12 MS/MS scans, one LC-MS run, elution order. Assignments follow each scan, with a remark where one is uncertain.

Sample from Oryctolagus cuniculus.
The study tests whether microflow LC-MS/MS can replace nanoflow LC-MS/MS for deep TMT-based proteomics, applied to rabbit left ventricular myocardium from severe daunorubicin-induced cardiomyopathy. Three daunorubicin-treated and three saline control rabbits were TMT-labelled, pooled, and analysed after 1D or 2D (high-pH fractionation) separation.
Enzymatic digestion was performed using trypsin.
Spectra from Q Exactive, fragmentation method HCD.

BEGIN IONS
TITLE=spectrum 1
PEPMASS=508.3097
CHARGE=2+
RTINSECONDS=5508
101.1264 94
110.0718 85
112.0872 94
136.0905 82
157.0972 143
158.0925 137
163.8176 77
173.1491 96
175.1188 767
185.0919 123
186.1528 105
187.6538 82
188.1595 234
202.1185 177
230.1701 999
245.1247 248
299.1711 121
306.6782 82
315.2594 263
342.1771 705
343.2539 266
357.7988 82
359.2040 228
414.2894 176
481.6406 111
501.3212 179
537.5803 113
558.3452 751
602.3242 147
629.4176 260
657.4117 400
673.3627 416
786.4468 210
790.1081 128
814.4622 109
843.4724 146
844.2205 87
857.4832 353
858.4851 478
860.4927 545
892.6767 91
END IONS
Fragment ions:
112.09	R-NH3 immonium
157.10	internal GV
158.09	y1-NH3
175.12	y1
185.09	internal PS
230.17	whole tag
245.12	y2-NH3
315.26	a1
342.18	y3-NH3
343.25	b1
359.20	y3
414.29	b2
501.32	b3
558.35	b4
602.32	y6
629.42	a5
657.41	b5
673.36	y7
Call: (tmt)-LASGVPSR - 99%
Mods: a TMT 6/10/11-plex tag on the N-terminus; Formula: C41[13C]4H79N12[15N]O13; Bonds covered: 6 of 7

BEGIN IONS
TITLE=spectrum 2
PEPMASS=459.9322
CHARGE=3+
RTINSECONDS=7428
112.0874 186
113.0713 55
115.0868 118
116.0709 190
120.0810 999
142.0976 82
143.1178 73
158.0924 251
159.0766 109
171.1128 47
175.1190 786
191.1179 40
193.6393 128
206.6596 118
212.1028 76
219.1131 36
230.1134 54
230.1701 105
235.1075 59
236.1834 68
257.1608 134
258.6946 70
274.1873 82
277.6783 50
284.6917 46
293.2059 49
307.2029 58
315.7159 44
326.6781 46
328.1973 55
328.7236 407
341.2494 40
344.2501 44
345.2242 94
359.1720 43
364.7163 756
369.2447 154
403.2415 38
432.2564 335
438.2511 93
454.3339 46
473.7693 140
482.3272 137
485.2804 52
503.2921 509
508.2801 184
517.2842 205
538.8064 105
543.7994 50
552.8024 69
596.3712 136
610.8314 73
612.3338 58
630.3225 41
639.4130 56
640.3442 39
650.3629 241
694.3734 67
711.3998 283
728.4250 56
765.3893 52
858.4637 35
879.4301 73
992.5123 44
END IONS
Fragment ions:
112.09	R-NH3 immonium
120.08	F immonium
143.12	internal AV-CO
158.09	y1-NH3
159.08	internal AS
171.11	internal AV
175.12	y1
191.12	internal FA-CO
193.64	b1^2
212.10	internal ASA-H2O
219.11	internal FA
230.11	internal ASA
230.17	whole tag
257.16	y2-NH3
274.19	y2
307.20	b3^2
328.20	y3-NH3
345.22	y3
364.72	b4^2
432.26	y4
438.25	b5^2
473.77	b6^2
482.33	b2-NH3
485.28	y5-H2O
503.29	y5
508.28	b7-H2O^2
517.28	b7^2
543.80	b8-H2O^2
552.80	b8^2
596.37	b3-NH3
650.36	y6
711.40	b4-NH3
728.43	b4
765.39	y7
858.46	b5-NH3
879.43	y8
992.51	y9
Call: (tmt)-RLNDFASAVR - 99%
Mods: a TMT 6/10/11-plex tag on the N-terminus; Formula: C57[13C]4H101N18[15N]O17; Bonds covered: 9 of 9

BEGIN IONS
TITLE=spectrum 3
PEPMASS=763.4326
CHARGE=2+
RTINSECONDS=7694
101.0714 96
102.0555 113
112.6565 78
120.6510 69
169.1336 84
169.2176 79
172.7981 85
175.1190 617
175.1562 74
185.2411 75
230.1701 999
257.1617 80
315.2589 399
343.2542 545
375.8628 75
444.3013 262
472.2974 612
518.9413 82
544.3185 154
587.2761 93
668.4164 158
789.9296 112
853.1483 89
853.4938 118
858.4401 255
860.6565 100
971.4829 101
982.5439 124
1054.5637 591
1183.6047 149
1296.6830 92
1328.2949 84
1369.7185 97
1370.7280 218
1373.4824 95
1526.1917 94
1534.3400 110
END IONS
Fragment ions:
101.07	Q immonium
102.06	E immonium
175.12	y1
230.17	whole tag
257.16	y2-NH3
315.26	a1
343.25	b1
444.30	a2
472.30	b2
544.32	y5
668.42	b4
853.49	b7
858.44	y9
982.54	b8
1054.56	y11
1183.60	y12
Call: (tmt)-LEPVGGAEAQAVR - 99%
Mods: a TMT 6/10/11-plex tag on the N-terminus; Formula: C63[13C]4H113N18[15N]O21; Bonds covered: 6 of 12

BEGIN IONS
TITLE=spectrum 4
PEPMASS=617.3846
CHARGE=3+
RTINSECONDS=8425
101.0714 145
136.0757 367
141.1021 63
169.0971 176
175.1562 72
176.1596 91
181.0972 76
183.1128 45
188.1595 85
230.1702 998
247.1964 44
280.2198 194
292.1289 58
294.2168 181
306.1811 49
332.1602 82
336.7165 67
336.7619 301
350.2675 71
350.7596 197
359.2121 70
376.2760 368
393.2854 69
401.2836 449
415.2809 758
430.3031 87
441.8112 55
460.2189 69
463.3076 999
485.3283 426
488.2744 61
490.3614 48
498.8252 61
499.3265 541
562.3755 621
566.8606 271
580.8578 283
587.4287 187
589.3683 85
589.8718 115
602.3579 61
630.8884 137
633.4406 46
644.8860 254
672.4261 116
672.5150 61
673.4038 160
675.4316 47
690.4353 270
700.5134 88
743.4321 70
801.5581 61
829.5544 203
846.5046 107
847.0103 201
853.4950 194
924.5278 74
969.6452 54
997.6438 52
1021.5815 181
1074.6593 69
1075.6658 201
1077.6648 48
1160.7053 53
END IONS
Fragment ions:
101.07	Q immonium
136.08	Y immonium
141.10	internal PA-CO
169.10	internal PA
230.17	whole tag
292.13	internal YQ
294.22	b1^2
332.16	internal PAY
336.72	y4-H2O^2
350.76	b2^2
376.28	y1
415.28	b3^2
460.22	internal PAYQ
463.31	y2
499.33	b5^2
562.38	y3
580.86	b6^2
587.43	b1
644.89	b7^2
672.43	y4-H2O
672.52	a2
673.40	y4-NH3
690.44	y4
700.51	b2
801.56	a3
829.55	b3
853.50	y5
924.53	y6
969.65	a5
997.64	b5
1021.58	y7
1160.71	b6
Call: (tmt)-K(tmt)LEPAYQVSK(tmt) - 99%
Mods: a TMT 6/10/11-plex tag on the N-terminus, a TMT 6/10/11-plex tag on K1 and a TMT 6/10/11-plex tag on K10; Formula: C77[13C]12H147N16[15N]3O22; Bonds covered: 9 of 9

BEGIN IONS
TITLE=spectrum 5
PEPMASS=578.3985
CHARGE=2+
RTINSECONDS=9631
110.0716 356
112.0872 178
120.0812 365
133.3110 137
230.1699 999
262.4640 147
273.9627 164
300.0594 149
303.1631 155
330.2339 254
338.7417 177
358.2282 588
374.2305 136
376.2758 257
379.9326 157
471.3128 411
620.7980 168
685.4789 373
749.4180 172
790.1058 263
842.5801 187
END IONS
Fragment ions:
230.17	whole tag
330.23	a2
358.23	b2
376.28	y1
471.31	b3
685.48	y4
Call: (tmt)-AGIPVLK(tmt) - 80%

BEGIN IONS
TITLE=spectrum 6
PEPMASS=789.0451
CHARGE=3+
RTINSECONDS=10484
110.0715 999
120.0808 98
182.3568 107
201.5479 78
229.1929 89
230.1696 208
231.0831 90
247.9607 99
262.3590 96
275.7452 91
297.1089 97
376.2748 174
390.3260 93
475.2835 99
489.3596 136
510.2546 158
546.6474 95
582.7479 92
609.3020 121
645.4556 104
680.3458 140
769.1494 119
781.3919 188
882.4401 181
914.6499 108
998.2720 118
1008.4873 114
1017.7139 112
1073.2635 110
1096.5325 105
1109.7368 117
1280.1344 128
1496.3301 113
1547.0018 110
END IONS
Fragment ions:
110.07	H immonium
120.08	F immonium
230.17	whole tag
376.27	y1
489.36	y2
510.25	b7^2
609.30	b3
680.35	b4
781.39	b5
882.44	b6
Call: (tmt)-TYDATTHFETTC(mmts)DDIK(tmt) - 90%
Mods: a TMT 6/10/11-plex tag on the N-terminus, methylthio (MMTS) blocking on C12 and a TMT 6/10/11-plex tag on K16; Formula: C96[13C]8H159N21[15N]2O35S2; Bonds covered: 7 of 15

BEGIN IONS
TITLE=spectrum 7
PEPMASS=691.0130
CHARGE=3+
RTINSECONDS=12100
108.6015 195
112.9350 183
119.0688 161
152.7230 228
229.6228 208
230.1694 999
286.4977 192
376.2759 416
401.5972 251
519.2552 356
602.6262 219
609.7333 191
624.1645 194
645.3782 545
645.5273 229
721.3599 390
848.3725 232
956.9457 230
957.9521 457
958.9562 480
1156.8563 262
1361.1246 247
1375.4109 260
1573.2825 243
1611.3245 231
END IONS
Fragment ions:
230.17	whole tag
376.28	y1
519.26	y7^2
645.38	y4
721.36	b5
848.37	b14^2
Call: (tmt)-AC(mmts)ALSIAESC(mmts)RPGDK(tmt) - 90%
Mods: a TMT 6/10/11-plex tag on the N-terminus, methylthio (MMTS) blocking on C2, methylthio (MMTS) blocking on C10 and a TMT 6/10/11-plex tag on K15; Formula: C79[13C]8H149N21[15N]2O26S4; Bonds covered: 4 of 14

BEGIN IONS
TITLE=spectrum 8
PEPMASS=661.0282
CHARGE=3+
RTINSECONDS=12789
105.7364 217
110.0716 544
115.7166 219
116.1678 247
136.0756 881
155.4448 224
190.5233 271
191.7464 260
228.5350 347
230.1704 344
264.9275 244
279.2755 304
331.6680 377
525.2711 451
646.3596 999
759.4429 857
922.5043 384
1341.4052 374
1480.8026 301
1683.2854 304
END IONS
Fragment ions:
110.07	H immonium
136.08	Y immonium
230.17	whole tag
331.67	y3^2
525.27	y2
646.36	b4
759.44	b5
922.50	b6
Call: (tmt)-TSLDLYANVIHC(mmts)K(tmt) - 90%
Mods: a TMT 6/10/11-plex tag on the N-terminus, methylthio (MMTS) blocking on C12 and a TMT 6/10/11-plex tag on K13; Formula: C82[13C]8H147N19[15N]2O24S2; Bonds covered: 5 of 12

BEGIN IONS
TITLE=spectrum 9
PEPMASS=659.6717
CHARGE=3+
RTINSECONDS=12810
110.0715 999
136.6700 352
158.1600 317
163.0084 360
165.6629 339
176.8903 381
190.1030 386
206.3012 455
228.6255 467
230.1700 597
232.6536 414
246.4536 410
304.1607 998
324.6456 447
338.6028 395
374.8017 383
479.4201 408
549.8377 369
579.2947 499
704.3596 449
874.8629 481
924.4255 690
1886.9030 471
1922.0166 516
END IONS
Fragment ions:
110.07	H immonium
230.17	whole tag
304.16	y2
579.29	b3
704.36	y6
924.43	b6
Call: (tmt)-AYDMVDIVHSVVDER - 90%
Mods: a TMT 6/10/11-plex tag on the N-terminus; Formula: C83[13C]4H138N21[15N]O28S; Bonds covered: 4 of 14

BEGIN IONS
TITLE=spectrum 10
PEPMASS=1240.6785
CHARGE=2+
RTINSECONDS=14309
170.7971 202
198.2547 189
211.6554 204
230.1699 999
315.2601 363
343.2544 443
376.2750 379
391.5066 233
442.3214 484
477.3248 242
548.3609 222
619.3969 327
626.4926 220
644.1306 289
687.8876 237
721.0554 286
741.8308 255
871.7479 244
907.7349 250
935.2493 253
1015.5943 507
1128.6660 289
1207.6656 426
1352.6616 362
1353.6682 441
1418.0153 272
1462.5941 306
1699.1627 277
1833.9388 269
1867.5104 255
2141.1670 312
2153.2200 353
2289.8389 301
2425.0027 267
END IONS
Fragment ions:
230.17	whole tag
315.26	a1
343.25	b1
376.28	y1
442.32	b2
477.32	y2
548.36	y3
619.40	y4
1015.59	y8
1128.67	y9
1352.66	b10
1353.67	b10 isotope
Call: (tmt)-LVSQDNFGFDLPAVEAATK(tmt) - 90%
Mods: a TMT 6/10/11-plex tag on the N-terminus and a TMT 6/10/11-plex tag on K19; Formula: C107[13C]8H180N24[15N]2O34; Bonds covered: 8 of 18

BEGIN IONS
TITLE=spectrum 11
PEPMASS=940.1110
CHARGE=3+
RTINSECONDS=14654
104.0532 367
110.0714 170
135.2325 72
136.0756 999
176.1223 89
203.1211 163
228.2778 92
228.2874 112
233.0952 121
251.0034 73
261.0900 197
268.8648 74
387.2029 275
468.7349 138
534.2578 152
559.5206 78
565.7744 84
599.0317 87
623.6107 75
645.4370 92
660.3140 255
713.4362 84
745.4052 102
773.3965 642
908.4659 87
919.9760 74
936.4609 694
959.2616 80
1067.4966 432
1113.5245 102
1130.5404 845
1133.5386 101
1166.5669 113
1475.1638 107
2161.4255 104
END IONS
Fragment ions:
104.05	M immonium
110.07	H immonium
136.08	Y immonium
233.10	internal ME-CO
261.09	internal ME
565.77	y10^2
660.31	b4
745.41	a5
773.40	b5
908.47	a6
936.46	b6
1067.50	b7
1113.52	y10-NH3
1130.54	y10
1166.57	b8
Call: (tmt)-DNSNLYMVMEYVPGGEMFSHLR - 90%
Mods: a TMT 6/10/11-plex tag on the N-terminus; Formula: C121[13C]4H189N30[15N]O37S3; Bonds covered: 6 of 21

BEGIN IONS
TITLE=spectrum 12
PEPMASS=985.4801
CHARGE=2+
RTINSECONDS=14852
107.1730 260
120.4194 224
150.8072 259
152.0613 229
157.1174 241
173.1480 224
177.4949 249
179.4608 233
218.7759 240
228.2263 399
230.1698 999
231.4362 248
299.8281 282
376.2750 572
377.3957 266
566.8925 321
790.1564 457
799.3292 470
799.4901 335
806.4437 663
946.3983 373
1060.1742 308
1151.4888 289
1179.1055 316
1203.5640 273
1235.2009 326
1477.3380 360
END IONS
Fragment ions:
230.17	whole tag
376.28	y1
799.33	b4
806.44	y5
946.40	b5
Call: (tmt)-C(mmts)YEQFFAPLC(mmts)AK(tmt) - 90%
Mods: a TMT 6/10/11-plex tag on the N-terminus, methylthio (MMTS) blocking on C1, methylthio (MMTS) blocking on C10 and a TMT 6/10/11-plex tag on K12; Formula: C84[13C]8H138N16[15N]2O21S4; Bonds covered: 4 of 11